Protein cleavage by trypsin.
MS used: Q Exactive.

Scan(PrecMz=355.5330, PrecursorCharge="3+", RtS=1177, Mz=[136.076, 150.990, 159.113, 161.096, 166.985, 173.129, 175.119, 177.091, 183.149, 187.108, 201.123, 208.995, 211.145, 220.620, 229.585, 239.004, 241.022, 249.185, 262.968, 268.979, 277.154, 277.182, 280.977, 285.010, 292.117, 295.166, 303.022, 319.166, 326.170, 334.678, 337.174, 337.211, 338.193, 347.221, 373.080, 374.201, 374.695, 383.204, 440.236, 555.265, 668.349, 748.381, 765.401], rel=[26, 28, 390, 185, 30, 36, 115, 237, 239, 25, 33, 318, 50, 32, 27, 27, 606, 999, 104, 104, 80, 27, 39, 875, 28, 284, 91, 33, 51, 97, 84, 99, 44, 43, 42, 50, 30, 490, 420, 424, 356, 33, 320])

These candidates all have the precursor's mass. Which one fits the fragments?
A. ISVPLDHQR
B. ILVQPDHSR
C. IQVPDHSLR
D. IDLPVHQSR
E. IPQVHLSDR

A, namely ISVPLDHQR.

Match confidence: very high
Peaks accounted for:
173.13: a2+
175.12: y1+
201.12: b2+
220.62: y3++
326.17: int. PLD
334.68: y5++
374.20: y6-H2O++
374.70: y6-NH3++
383.20: y6++
440.24: y3+
555.27: y4+
668.35: y5+
748.38: y6-NH3+
765.40: y6+